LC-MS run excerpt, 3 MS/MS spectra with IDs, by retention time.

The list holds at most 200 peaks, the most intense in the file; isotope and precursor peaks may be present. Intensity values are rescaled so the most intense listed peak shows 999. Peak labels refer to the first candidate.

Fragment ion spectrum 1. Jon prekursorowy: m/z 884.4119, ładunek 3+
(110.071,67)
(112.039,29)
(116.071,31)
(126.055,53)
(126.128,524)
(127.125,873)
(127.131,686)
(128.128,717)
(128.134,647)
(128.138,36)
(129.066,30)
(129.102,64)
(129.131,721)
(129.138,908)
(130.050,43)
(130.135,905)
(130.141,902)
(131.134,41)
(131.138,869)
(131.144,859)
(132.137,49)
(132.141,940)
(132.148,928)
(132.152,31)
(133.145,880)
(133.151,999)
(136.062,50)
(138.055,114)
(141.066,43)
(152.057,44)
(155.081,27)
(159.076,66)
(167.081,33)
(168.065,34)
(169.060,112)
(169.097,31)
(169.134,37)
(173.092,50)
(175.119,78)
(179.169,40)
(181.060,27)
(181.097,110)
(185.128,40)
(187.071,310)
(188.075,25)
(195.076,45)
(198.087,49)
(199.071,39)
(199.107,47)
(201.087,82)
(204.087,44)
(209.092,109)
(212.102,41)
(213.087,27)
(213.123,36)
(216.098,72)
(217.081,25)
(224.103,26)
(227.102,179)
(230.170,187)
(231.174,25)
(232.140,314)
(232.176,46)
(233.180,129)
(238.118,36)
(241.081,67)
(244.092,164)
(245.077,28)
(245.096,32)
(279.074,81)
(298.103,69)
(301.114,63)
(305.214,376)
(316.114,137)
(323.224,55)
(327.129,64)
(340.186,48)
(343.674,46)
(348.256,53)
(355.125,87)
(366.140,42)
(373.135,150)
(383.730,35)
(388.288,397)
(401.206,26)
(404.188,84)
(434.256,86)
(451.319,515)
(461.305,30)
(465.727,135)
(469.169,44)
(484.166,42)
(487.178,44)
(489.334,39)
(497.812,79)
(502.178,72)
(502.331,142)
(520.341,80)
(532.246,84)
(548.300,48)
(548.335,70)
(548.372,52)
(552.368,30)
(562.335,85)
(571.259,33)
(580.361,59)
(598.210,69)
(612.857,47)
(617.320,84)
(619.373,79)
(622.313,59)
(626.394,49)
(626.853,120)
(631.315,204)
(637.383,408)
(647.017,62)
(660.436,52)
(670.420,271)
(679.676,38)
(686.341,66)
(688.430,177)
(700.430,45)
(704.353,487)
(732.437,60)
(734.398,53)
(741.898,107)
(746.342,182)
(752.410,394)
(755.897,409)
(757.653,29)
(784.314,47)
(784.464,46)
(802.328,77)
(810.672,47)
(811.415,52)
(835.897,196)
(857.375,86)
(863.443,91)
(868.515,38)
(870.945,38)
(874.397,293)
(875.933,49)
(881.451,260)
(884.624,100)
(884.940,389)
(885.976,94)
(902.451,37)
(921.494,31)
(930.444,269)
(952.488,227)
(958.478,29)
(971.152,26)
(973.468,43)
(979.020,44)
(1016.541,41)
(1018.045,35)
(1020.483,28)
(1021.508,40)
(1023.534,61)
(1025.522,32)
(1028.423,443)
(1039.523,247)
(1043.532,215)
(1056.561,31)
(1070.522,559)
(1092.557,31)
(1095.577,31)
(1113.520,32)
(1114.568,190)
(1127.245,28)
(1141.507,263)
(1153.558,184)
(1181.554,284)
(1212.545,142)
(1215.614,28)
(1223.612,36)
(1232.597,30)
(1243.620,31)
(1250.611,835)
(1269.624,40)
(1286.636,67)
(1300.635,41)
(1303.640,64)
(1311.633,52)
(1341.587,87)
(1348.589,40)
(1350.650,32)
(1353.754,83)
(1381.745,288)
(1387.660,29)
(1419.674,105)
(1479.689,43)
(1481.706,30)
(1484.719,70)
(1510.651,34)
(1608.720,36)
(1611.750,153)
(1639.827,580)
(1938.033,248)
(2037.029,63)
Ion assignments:
175.12 → y1 +R
232.14 → y2 +G
404.19 → y4 +GD
532.25 → y5 +Q
631.32 → y6 +V
746.34 → y7 +D
874.40 → y8 +Q
973.47 → y9 +V
1070.52 → y10 +P
1348.59 → y12 +PT[+79.9663]
187.07 → b2 +[+42.0106]-SG
316.11 → b3 +E
373.14 → b4 +G
502.18 → b5 +E
784.31 → b8 +NPA
1303.64 → b10 +SK[+304.2071]
857.38 → y8-17
1153.56 → y11-98
1250.61 → y12-98
1938.03 → y16-98
169.06 → b2-18
298.10 → b3-18
355.13 → b4-18
484.17 → b5-18
598.21 → b6-18
159.08 → a2
244.09 → internal-GEG
301.11 → internal-GEN
688.43 → internal-PASK[+304.2071]
305.21 → intact tag
126.13 → reporter ion
127.13 → reporter ion
127.13 → reporter ion
128.13 → reporter ion
128.13 → reporter ion
128.14 → reporter ion
129.13 → reporter ion
129.14 → reporter ion
130.14 → reporter ion
130.14 → reporter ion
131.13 → reporter ion
131.14 → reporter ion
131.14 → reporter ion
132.14 → reporter ion
132.14 → reporter ion
132.15 → reporter ion
132.15 → reporter ion
133.15 → reporter ion
133.15 → reporter ion
188.08 → b2 iso1
245.10 → internal-GEG iso1
Top hit: [+42.0106]-SGEGENPASK[+304.2071]PT[+79.9663]PVQDVQGDGR
Confidence in the match: almost certain, 99%
Precursor mass error: -2.2 ppm
Source protein: Platelet-activating factor acetylhydrolase IB subunit alpha1 (Pafah1b3, O35263)

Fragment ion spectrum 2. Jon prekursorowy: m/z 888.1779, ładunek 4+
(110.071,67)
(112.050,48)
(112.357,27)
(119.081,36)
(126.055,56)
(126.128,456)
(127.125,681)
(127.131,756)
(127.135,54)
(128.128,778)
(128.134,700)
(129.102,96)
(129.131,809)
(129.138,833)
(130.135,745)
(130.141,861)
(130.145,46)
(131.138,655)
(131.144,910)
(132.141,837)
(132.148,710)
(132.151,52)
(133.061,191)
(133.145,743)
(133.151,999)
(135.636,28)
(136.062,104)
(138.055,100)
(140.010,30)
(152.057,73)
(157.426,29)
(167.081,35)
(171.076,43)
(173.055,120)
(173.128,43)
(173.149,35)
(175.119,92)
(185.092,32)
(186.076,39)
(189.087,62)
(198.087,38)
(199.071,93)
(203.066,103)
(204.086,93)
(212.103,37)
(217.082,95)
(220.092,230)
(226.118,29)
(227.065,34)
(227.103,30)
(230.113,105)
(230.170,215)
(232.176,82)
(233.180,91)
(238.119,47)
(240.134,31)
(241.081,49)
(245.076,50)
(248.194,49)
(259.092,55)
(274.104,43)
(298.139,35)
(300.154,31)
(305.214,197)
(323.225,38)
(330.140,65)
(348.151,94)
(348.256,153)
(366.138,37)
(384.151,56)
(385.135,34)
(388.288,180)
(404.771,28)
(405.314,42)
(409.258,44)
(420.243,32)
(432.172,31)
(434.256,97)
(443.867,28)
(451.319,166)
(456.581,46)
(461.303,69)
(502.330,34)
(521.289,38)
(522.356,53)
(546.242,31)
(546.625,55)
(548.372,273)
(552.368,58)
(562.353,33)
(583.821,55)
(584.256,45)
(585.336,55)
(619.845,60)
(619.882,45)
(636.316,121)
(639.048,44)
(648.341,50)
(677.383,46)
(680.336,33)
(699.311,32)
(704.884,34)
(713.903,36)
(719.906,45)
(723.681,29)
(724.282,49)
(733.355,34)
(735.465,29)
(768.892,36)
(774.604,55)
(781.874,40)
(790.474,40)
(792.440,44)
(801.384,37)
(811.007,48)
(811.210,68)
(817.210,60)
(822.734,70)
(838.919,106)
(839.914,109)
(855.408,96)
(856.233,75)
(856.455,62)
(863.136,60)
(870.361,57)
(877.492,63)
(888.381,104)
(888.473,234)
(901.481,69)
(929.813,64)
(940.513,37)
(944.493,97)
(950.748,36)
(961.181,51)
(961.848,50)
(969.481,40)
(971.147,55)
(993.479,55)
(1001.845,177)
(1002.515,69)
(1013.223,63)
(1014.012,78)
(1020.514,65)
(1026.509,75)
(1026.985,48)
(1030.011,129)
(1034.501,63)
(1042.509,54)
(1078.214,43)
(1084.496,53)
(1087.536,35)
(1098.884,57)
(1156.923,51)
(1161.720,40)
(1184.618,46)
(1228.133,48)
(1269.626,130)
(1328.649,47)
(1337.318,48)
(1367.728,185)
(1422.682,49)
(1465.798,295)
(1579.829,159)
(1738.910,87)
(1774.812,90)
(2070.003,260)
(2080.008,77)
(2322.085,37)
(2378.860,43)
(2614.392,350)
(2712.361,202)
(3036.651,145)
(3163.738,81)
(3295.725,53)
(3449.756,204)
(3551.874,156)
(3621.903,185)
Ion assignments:
220.09 → y2 +SN
348.15 → y3 +Q
1269.63 → y9
434.26 → b1 +[+304.2071]-E
521.29 → b2 +S
636.32 → b3 +D
585.34 → b5^2+ +TK[+304.2071]
733.36 → b7^2+ +S[+79.9663]E
839.91 → b9^2+ +VN
1026.99 → b13^2+
1084.50 → b14^2+ +D
1034.50 → b20^3+
203.07 → y2-17
330.14 → y3-18
432.17 → y4-17
619.85 → b6-98^2+
1367.73 → b7-98
1738.91 → b11-98
2070.00 → b14-98
305.21 → intact tag
126.13 → reporter ion
127.13 → reporter ion
127.13 → reporter ion
127.14 → reporter ion
128.13 → reporter ion
128.13 → reporter ion
129.13 → reporter ion
129.14 → reporter ion
130.14 → reporter ion
130.14 → reporter ion
130.15 → reporter ion
131.14 → reporter ion
131.14 → reporter ion
132.14 → reporter ion
132.15 → reporter ion
132.15 → reporter ion
133.15 → reporter ion
133.15 → reporter ion
Top hit: [+304.2071]-ESDTK[+304.2071]S[+79.9663]EVNGTSEDIK[+304.2071]SEGDTQSN
Confidence in the match: highly likely, 90%
Other possibilities: [+304.2071]-ESDT[+79.9663]K[+304.2071]SEVNGTSEDIK[+304.2071]SEGDTQSN [less likely, 5%]
Same sequence; the site is what is uncertain.
Precursor mass error: +0.0 ppm
Source protein: Luc7-like protein (A0ABK0LUQ5)

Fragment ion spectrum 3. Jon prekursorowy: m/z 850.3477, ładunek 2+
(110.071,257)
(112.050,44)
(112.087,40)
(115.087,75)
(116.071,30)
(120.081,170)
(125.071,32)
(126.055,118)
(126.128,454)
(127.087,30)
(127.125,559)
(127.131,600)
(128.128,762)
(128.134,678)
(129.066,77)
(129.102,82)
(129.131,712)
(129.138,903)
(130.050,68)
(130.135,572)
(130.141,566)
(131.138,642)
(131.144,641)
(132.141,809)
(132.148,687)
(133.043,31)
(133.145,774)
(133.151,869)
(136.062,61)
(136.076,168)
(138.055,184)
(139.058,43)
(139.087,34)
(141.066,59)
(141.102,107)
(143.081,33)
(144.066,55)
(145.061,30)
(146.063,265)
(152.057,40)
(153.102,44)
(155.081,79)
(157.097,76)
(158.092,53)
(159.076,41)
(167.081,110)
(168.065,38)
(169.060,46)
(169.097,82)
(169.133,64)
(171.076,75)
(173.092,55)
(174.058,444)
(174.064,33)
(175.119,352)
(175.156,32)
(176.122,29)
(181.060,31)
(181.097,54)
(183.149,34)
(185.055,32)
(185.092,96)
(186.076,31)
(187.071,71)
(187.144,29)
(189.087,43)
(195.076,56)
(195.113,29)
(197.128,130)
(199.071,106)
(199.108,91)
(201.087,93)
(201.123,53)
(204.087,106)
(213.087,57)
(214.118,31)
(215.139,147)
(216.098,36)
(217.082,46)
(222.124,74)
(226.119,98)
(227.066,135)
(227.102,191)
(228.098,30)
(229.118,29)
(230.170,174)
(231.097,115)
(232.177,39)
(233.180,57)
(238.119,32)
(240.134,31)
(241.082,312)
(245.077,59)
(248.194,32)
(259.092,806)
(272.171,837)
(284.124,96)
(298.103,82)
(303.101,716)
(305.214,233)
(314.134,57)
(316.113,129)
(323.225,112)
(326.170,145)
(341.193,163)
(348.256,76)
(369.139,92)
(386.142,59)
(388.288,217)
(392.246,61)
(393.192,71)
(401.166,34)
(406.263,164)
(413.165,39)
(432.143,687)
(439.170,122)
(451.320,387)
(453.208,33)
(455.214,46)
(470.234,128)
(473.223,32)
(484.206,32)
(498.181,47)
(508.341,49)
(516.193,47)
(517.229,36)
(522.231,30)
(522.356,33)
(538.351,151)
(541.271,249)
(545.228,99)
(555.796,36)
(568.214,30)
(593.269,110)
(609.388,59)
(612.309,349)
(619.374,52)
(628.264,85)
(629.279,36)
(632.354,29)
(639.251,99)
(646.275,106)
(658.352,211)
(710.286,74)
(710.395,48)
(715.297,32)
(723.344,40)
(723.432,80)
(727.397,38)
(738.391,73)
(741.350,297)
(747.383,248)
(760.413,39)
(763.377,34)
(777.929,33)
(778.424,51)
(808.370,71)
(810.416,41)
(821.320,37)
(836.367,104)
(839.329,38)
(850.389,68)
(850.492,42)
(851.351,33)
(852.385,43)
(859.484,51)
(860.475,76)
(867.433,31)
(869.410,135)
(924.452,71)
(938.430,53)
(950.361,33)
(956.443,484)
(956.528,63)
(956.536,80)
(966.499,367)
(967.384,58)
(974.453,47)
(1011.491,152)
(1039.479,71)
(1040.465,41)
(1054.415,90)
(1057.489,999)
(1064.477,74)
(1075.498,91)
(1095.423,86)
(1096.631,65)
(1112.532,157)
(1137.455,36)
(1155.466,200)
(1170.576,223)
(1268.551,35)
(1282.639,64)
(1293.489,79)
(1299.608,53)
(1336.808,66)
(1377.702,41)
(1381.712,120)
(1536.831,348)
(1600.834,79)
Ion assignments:
175.12 → y1 +R
272.17 → y2 +P
439.17 → y3 +S[+79.9663]
568.21 → y4 +E
639.25 → y5 +A
710.29 → y6 +A
839.33 → y7 +E
967.38 → y8 +Q
1054.42 → y9 +S
1155.47 → y10 +T
1268.55 → y11 +I
174.06 → b1 +[+42.0106]-M
303.10 → b2 +E
432.14 → b3 +E
545.23 → b4 +I
646.28 → b5 +T
158.09 → y1-17
341.19 → y3-98
470.23 → y4-98
541.27 → y5-98
612.31 → y6-98
741.35 → y7-98
821.32 → y7-18
869.41 → y8-98
950.36 → y8-17
956.44 → y9-98
1057.49 → y10-98
1137.46 → y10-18
1170.58 → y11-98
1299.61 → y12-98
628.26 → b5-18
715.30 → b6-18
146.06 → a1
517.23 → a4
115.09 → internal-AA-28
143.08 → internal-AA
171.08 → internal-TS-18
173.09 → internal-EA-28
187.14 → internal-IT-28
189.09 → internal-TS
197.13 → internal-IT-18
201.09 → internal-EA
215.14 → internal-IT
216.10 → internal-SQ
231.10 → internal-EE-28
241.08 → internal-EE-18
259.09 → internal-EE
401.17 → internal-EAAE
473.22 → internal-EEIT
112.09 → immonium R-17
126.13 → reporter ion
127.13 → reporter ion
127.13 → reporter ion
128.13 → reporter ion
128.13 → reporter ion
129.13 → reporter ion
129.14 → reporter ion
130.14 → reporter ion
130.14 → reporter ion
131.14 → reporter ion
131.14 → reporter ion
132.14 → reporter ion
132.15 → reporter ion
133.15 → reporter ion
133.15 → reporter ion
176.12 → y1 iso1
Top hit: [+42.0106]-MEEITSQEAAES[+79.9663]PR
Confidence in the match: almost certain, 99%
Precursor mass error: +0.0 ppm
Source protein: Zinc finger protein 655 (Zfp655, A0A8I5ZQZ7)

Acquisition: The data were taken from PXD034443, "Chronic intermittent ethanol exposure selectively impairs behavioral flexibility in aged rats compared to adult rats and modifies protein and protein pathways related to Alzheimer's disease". Sampled organism(s): Rattus norvegicus. Sample conditions: material: hippocampus; time: aged (70 weeks old at start); extract: phosphopeptide enrichment; tmt mix: ethanol gavage and water gavage rats; fraction: 11. Protein cleavage by trypsin. The instrument was Q Exactive HF.